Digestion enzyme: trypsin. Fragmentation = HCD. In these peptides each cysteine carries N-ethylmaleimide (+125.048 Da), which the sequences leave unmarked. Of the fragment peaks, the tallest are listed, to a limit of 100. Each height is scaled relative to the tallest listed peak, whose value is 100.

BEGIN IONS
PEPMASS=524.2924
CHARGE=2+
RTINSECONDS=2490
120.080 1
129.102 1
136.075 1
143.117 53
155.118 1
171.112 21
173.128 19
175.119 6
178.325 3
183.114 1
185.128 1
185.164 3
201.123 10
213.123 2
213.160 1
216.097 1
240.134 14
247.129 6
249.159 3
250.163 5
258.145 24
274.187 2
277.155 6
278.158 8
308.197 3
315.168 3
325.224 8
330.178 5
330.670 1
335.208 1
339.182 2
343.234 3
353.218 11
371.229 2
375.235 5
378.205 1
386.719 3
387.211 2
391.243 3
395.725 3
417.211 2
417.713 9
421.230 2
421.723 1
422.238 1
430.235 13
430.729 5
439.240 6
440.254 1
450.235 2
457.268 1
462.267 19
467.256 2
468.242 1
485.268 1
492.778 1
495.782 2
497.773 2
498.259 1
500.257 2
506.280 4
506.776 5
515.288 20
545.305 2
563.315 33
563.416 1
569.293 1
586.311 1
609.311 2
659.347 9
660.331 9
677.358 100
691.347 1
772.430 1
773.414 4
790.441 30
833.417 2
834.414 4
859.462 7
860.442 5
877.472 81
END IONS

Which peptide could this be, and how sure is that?
GLSLNTSTVR [high]

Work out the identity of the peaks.
175.119 (y1), 274.187 (y2), 375.235 (y3), 462.267 (y4), 563.315 (y5), 677.358 (y6), 339.182 (y6++), 790.441 (y7), 395.725 (y7++), 877.472 (y8), 439.240 (y8++), 495.782 (y9++), 171.112 (b2), 258.145 (b3), 371.229 (b4), 485.268 (b5), 545.305 (y5-H2O), 659.347 (y6-H2O), 660.331 (y6-NH3), 330.178 (y6-H2O++), 330.670 (y6-NH3++), 772.430 (y7-H2O), 773.414 (y7-NH3), 386.719 (y7-H2O++), 387.211 (y7-NH3++), 859.462 (y8-H2O), 860.442 (y8-NH3), 430.235 (y8-H2O++), 430.729 (y8-NH3++), 240.134 (b3-H2O), 353.218 (b4-H2O), 467.256 (b5-H2O), 468.242 (b5-NH3), 569.293 (b6-NH3), 143.117 (a2), 343.234 (a4), 515.288 (precursor-H2O++), 173.128 (int(LS-CO)), 183.114 (int(LS-H2O)), 201.123 (int(LS)), 216.097 (int(NT)), 315.168 (int(SLN))

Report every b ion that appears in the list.
b2, b3, b4 and b5.

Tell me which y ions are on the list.
y1, y2, y3, y4, y5, y6, y7, y8 and y9.